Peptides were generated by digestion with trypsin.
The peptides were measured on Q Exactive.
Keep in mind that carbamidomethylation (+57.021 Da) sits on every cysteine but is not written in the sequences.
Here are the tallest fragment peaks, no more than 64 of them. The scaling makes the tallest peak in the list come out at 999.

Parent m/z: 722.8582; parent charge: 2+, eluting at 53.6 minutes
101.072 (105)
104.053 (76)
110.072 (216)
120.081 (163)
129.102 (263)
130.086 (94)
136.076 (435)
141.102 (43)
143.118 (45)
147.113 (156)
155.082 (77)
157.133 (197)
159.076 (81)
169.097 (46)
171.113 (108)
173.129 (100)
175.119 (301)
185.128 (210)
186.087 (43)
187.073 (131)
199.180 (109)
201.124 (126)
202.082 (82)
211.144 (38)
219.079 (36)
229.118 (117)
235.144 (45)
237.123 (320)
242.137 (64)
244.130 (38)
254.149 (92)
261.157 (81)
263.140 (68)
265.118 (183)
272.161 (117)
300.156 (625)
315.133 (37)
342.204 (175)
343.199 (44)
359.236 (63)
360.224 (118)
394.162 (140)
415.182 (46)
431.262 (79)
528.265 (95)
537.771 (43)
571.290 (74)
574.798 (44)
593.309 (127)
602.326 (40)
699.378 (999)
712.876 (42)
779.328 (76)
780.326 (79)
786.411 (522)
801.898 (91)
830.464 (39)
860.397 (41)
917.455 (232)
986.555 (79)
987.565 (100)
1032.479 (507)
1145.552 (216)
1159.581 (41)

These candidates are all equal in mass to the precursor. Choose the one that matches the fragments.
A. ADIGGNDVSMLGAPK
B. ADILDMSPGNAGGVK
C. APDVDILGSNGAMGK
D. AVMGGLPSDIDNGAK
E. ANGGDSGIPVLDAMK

B

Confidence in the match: very strong
Fragment assignments: [(104.053, "immonium M"), (129.102, "y1-H2O"), (130.086, "y1-NH3"), (147.113, "y1"), (155.082, "int(PG)"), (159.076, "a2"), (186.087, "int(NA)"), (187.073, "b2"), (201.124, "int(DI-CO)"), (219.079, "int(MS)"), (229.118, "int(DI)"), (272.161, "a3"), (300.156, "b3"), (342.204, "int(DIL)"), (343.199, "y4-NH3"), (360.224, "y4"), (431.262, "y5"), (528.265, "b5"), (602.326, "y7"), (699.378, "y8"), (786.411, "y9"), (917.455, "y10"), (1032.479, "y11")]